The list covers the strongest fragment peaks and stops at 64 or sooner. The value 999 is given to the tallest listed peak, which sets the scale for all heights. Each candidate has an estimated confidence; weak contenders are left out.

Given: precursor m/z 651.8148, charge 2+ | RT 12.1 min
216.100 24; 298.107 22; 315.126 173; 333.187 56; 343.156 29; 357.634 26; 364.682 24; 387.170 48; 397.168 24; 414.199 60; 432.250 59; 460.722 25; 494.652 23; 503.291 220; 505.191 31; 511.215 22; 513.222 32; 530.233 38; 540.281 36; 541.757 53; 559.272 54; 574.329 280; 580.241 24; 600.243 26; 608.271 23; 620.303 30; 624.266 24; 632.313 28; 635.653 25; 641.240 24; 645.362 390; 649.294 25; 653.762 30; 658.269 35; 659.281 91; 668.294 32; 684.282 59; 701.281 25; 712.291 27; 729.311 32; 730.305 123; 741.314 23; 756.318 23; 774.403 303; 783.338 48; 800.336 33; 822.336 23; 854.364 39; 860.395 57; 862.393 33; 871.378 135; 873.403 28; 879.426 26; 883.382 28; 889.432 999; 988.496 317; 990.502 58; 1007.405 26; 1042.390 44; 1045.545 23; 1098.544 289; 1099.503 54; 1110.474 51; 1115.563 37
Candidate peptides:
1. ADQVDEAAAVTGR (0.99)
Modified residues: none
Elemental formula: C52H87N17O22
Calculated monoisotopic mass: 1301.6212 Da
Error: -4.7 ppm
Bonds covered: 8 of 12
Protein: Methyl-accepting chemotaxis protein McpR, putative (CC_2810, Q9A4M0)
Taxon: Caulobacter vibrioides
Measured neutral mass: 1301.615 Da
Termini: one end was not made by the enzyme
Labelled peaks: {"b3-NH3+": 298.107, "b3+": 315.126, "y3+": 333.187, "b4-NH3+": 397.168, "b4+": 414.199, "y4+": 432.250, "y5+": 503.291, "b5-H2O+": 511.215, "y6+": 574.329, "b6-NH3+": 641.240, "y7+": 645.362, "b6+": 658.269, "b7-NH3+": 712.291, "b7+": 729.311, "y8+": 774.403, "b8+": 800.336, "b9-NH3+": 854.364, "b9+": 871.378, "y9+": 889.432, "y10+": 988.496, "y11-H2O+": 1098.544}

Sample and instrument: Digestion protease: trypsin. Instrument: timsTOF Pro.